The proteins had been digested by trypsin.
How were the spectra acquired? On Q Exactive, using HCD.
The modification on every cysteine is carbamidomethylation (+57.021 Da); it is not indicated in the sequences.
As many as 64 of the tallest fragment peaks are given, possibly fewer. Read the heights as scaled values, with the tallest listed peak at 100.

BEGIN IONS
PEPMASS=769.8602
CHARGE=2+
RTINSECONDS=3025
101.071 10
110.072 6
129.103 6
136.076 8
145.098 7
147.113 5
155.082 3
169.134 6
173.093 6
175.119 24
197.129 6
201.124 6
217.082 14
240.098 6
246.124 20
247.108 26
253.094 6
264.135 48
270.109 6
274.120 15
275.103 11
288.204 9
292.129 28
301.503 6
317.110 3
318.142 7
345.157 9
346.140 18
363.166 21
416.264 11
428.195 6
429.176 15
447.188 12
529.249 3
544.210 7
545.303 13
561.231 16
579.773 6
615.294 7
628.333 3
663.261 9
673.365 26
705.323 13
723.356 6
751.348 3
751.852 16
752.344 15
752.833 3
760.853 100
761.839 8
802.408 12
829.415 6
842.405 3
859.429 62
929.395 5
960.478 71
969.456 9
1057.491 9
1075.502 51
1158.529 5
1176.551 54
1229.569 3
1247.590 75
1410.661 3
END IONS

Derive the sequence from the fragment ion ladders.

With a charge of 2+, the precursor at m/z 769.8602 amounts to 1537.706 Da as a neutral molecule.

From a start of water plus a proton (19.018), the y ions read from the C-terminal end:
y1 175.119: +156.101 = R
y2 288.204: +113.085 = L/I
y3 416.264: +128.060 = Q
y4 545.303: +129.039 = E
y5 673.365: +128.062 = Q
y6 802.408: +129.043 = E
y7 859.429: +57.021 = G
y8 960.478: +101.049 = T
y9 1075.502: +115.024 = D
y10 1176.551: +101.049 = T
y11 1247.590: +71.039 = A
y12 1410.661: +163.071 = Y
Taking the last y ion from MH+ leaves 128.05 = Q

Reading the b ions from the N-terminus, with a proton (1.007) as the start:
b2 292.129: +291.122 = a gap that may be Q + Y (this step gives no order)
b3 363.166: +71.037 = A

The matching sequence is QYATDTGEQEQLR, which has a calculated mass of 1537.701 Da. The ladders do not distinguish L from I.

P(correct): 99%
Peaks accounted for:
* 101.071 = a1
* 136.076 = Imm-Y
* 145.098 = AT-CO internal
* 155.082 = AT-H2O internal
* 173.093 = AT internal
* 175.119 = y1
* 217.082 = TD internal
* 264.135 = a2
* 274.120 = b2-H2O
* 275.103 = b2-NH3
* 288.204 = y2
* 292.129 = b2
* 345.157 = b3-H2O
* 346.140 = b3-NH3
* 363.166 = b3
* 416.264 = y3
* 447.188 = b4-NH3
* 529.249 = y9-H2O(2+)
* 545.303 = y4
* 561.231 = b5-H2O
* 579.773 = y10-H2O(2+)
* 615.294 = y11-H2O(2+)
* 663.261 = b6-NH3
* 673.365 = y5
* 760.853 = precursor-H2O(2+)
* 802.408 = y6
* 842.405 = y7-NH3
* 859.429 = y7
* 960.478 = y8
* 1057.491 = y9-H2O
* 1075.502 = y9
* 1176.551 = y10
* 1229.569 = y11-H2O
* 1247.590 = y11
* 1410.661 = y12